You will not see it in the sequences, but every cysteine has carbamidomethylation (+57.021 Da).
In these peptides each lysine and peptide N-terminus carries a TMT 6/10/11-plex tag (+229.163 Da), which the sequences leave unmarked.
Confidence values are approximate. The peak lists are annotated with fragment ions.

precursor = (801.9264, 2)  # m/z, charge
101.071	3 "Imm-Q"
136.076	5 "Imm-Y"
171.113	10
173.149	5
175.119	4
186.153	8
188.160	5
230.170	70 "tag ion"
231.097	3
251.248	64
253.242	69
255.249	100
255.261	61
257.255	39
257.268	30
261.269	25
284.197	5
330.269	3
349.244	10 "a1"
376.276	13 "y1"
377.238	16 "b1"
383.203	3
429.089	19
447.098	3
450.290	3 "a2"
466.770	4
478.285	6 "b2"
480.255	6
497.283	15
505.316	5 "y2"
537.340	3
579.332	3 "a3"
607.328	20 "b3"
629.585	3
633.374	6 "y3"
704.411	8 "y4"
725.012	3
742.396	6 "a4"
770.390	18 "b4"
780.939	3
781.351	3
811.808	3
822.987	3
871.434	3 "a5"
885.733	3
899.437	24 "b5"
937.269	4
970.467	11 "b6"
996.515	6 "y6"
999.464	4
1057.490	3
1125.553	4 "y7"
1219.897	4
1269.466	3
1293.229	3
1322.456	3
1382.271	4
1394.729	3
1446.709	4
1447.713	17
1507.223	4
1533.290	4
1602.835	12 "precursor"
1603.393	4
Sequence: FTEYEAQEK
Probability: 0.99
Mass error: +2.5 ppm | Matched intensity: 31% | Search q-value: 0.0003 | Residues whose order the peaks leave open: none

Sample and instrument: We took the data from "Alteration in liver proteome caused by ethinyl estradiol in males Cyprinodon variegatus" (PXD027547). Sample organism: Cyprinodon variegatus. Recorded for this sample: run type: fraction series; material: liver; sex: male; TMT mix: 5 ethinyl estradiol 100 ng/L pools and 5 solvent control (DMSO) pools; time: 7 days exposure. The protein sample was treated with trypsin for digestion. Instrument used: LTQ Orbitrap Elite.